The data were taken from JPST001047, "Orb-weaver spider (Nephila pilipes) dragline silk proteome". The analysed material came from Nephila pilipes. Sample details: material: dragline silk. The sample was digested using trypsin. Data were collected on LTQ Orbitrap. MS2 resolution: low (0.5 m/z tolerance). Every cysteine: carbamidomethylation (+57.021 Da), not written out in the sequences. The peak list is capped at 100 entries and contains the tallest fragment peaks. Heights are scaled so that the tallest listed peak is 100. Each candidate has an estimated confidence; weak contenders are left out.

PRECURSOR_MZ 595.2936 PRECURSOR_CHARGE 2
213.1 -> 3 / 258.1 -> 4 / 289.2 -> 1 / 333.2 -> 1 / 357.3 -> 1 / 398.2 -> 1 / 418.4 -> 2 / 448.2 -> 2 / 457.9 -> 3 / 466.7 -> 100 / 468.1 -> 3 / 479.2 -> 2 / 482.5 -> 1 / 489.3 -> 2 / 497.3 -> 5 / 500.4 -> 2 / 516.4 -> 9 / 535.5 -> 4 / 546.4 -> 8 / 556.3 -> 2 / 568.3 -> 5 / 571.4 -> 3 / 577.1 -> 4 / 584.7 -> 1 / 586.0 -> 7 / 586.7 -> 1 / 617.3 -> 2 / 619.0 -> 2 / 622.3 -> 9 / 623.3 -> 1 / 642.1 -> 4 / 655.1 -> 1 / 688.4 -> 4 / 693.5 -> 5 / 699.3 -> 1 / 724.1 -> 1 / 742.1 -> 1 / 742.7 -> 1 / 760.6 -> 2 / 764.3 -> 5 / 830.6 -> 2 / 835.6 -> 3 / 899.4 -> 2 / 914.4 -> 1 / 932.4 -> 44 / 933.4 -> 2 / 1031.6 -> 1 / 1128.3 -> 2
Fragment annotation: 333.2 y3, 448.2 y4, 622.3 y6, 764.3 y8, 932.4 y10, 466.7 y10(2+), 516.4 y11(2+), 258.1 b3, 497.3 b6, 568.3 b7, 457.9 y10-H2O(2+), 623.3 y6+i, 933.4 y10+i
Putative peptide: SAVPAAASSDASR (prob. 0.99)
Modifications: none; Molecular formula: C47H80N16O20; Precursor error: -0.7 ppm; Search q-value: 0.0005; Source protein: Major ampullate spidroin 1D variant 1 (MaSp1D1, A0A8X6QZ34); Position in protein: 1165-1177; Termini: one end was not made by the enzyme; Order taken from the database: S1-A2, P4-A5, A11-R13